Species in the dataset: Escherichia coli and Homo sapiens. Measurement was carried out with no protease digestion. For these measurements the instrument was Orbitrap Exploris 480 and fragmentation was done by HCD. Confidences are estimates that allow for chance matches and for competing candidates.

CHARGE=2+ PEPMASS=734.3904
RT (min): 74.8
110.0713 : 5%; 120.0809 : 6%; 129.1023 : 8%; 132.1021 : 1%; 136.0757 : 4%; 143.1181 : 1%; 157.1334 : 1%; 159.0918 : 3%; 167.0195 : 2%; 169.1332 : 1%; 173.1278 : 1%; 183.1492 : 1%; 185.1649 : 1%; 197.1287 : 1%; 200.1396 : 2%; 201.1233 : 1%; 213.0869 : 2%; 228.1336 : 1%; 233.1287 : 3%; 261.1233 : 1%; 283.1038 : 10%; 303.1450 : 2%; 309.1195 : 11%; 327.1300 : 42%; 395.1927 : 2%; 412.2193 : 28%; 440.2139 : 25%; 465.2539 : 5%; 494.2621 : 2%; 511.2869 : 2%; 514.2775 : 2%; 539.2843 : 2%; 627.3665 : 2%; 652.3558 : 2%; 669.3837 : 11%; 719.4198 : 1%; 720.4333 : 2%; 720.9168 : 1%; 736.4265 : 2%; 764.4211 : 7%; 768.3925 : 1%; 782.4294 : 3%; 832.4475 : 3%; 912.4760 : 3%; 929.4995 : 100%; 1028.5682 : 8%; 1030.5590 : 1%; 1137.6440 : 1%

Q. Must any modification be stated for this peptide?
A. Yep: cyclisation to pyroglutamate on the N-terminus.

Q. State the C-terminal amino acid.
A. F (phenylalanine).

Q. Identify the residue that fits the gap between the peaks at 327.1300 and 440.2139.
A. Here the gap is 113.0839, a match for leucine or isoleucine (L/I) with its residue mass of 113.0841.

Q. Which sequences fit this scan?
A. [Gln->pyro-Glu]-QTNLVPYPRIHF - 99%

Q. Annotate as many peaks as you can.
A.
929.50 y7
327.13 b3
412.22 a4
440.21 b4
309.12 b3-H2O
669.38 y5
1028.57 y8
764.42 int. PYPRIH
120.08 imm F
110.07 imm H
465.25 y7^2+
136.08 imm Y
832.45 y6
912.48 y7-NH3
233.13 int. PY-CO
652.36 y5-NH3
303.15 y2
539.28 b5
200.14 int. NL-CO
514.28 int. PYPR
213.09 b2
511.29 a5
197.13 int. VP
261.12 int. PY
169.13 int. VP-CO
228.13 int. NL

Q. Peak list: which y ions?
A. y2, y5, y6, y7 and y8.

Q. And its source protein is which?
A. Tubulin alpha chain-like 3 (TUBAL3, A6NHL2, Homo sapiens), residues 263 to 274 (shared; other genes: 7).

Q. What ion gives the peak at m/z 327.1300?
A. The annotation at m/z 327.1300 is b3, which stands for the first 3 residues (QTN), charge 1+.

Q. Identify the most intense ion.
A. The peak at m/z 929.4995 comes from y7, that is, the last 7 residues (PYPRIHF), charge 1+.